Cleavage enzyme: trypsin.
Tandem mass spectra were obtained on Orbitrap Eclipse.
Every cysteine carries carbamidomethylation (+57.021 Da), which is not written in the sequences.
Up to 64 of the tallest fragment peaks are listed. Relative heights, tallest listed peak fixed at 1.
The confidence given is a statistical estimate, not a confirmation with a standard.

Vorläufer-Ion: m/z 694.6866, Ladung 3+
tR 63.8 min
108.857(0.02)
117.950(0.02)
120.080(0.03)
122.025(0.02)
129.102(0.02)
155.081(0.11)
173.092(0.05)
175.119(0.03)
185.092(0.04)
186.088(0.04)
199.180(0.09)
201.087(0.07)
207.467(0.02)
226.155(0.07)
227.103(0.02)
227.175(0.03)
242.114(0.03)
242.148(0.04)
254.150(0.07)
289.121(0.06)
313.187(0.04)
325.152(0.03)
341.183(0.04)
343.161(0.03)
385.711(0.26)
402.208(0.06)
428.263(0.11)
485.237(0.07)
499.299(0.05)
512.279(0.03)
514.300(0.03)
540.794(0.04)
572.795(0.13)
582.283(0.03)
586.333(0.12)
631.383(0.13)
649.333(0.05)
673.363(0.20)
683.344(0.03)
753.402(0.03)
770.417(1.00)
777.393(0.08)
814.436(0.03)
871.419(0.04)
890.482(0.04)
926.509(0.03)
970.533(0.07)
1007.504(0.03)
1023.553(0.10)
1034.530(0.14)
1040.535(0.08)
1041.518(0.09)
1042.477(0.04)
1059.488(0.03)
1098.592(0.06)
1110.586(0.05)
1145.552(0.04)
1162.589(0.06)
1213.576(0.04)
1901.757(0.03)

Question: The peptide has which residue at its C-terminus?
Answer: Arginine, written R.

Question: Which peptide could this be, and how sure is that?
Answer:
* AEANVSADLTSPGVPSSAPVGR: 99%

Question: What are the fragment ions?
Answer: 155.081 -> int(PG) | 173.092 -> a2 | 175.119 -> y1 | 185.092 -> int(SP) | 186.088 -> int(AN) | 201.087 -> b2 | 242.114 -> int(SPG) | 254.150 -> int(PGV) | 341.183 -> int(SPGV) | 343.161 -> int(TSPG) | 385.711 -> y8++ | 428.263 -> y4 | 485.237 -> b5 | 499.299 -> y5 | 512.279 -> y11++ | 586.333 -> y6 | 673.363 -> y7 | 753.402 -> y8-NH3 | 770.417 -> y8 | 871.419 -> b9 | 926.509 -> y10 | 1023.553 -> y11 | 1042.477 -> b11-NH3 | 1059.488 -> b11 | 1110.586 -> y12 | 1213.576 -> b13
Looks chimeric with: LIQGSLQDVM[Oxidation]IR, charge 2, m/z 694.88; its peaks: 227.175 -> b2 | 649.333 -> y5 | 777.393 -> y6 | 890.482 -> y7 | 1034.530 -> y9 | 1162.589 -> y10